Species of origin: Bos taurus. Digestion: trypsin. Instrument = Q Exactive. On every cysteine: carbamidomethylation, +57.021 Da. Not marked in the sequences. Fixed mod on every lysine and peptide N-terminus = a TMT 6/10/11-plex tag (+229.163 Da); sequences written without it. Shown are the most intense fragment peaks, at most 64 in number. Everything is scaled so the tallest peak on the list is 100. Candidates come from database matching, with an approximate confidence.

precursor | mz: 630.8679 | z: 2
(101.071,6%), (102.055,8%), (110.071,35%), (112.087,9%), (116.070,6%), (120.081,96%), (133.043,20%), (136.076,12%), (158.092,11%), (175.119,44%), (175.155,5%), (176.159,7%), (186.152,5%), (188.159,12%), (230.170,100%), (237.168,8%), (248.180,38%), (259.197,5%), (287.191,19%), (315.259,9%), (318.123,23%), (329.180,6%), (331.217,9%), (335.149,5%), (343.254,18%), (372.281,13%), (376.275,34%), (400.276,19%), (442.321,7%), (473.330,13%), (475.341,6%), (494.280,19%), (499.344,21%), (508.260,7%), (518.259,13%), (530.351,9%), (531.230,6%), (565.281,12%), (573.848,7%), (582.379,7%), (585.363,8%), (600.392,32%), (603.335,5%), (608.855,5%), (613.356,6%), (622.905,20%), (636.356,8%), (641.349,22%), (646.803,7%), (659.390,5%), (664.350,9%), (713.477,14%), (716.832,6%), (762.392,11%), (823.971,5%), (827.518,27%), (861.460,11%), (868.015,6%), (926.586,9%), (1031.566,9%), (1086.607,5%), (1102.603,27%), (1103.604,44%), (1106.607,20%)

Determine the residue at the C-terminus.
Arginine, R.

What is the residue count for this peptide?
9 amino acid residues.

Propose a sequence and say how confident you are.
GLVTINVCR 99%

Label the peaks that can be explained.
{"Imm-R-NH3": 112.087, "Imm-C(cam)": 133.043, "y1-NH3+": 158.092, "y1+": 175.119, "whole tag": 230.170, "a1+": 259.197, "b1+": 287.191, "y2-NH3+": 318.123, "internal TIN": 329.180, "y2+": 335.149, "a2+": 372.281, "b2+": 400.276, "b3+": 499.344, "y4-NH3+": 531.230, "b4-H2O+": 582.379, "b4+": 600.392, "b5+": 713.477, "y6+": 762.392, "b6+": 827.518, "y7+": 861.460, "b7+": 926.586}